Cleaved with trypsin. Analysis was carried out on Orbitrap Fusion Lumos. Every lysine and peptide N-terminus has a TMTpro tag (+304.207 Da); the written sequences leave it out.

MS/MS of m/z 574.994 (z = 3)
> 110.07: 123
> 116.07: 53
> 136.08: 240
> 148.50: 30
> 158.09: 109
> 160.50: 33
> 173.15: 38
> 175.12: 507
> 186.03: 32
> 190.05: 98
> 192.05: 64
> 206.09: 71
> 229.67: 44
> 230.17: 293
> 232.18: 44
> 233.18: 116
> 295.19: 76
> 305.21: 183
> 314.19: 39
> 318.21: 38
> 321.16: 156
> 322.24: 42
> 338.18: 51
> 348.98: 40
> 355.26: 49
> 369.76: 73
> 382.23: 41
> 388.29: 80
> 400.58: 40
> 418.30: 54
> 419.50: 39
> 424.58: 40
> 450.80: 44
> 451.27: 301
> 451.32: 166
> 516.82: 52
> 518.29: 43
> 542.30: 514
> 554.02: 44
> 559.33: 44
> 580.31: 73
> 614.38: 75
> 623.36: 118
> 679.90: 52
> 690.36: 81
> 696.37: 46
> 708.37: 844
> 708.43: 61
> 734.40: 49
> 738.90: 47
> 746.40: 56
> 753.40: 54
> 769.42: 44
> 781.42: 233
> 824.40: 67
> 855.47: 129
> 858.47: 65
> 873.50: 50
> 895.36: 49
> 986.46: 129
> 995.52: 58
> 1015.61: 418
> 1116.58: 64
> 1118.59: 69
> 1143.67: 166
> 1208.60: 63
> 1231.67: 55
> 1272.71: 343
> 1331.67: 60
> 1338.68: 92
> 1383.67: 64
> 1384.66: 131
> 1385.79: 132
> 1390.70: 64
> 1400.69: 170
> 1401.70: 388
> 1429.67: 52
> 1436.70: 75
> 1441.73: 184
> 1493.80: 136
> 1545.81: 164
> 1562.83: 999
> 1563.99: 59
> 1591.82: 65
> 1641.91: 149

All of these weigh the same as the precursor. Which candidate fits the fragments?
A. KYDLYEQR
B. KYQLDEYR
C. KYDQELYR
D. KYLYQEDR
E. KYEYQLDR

Final answer: C, KYDQELYR. Ion types: b and y; matched: 5 for A, 5 for B, 11 for C, 3 for D and 3 for E.

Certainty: 99%
Marked peaks: y(5) = 708.37, y(1) = 175.12, b(3) = 1015.61, b(5) = 1272.71, y(3) = 451.27, imm. Y = 136.08, cleaved tag = 305.21, b(4) = 1143.67, y(2)-17 = 321.16, b(6) = 1385.79, y(7) = 986.46, y(1)-17 = 158.09, y(5)-18 = 690.36, y(4) = 580.31, y(2) = 338.18, b(2)^2 = 450.80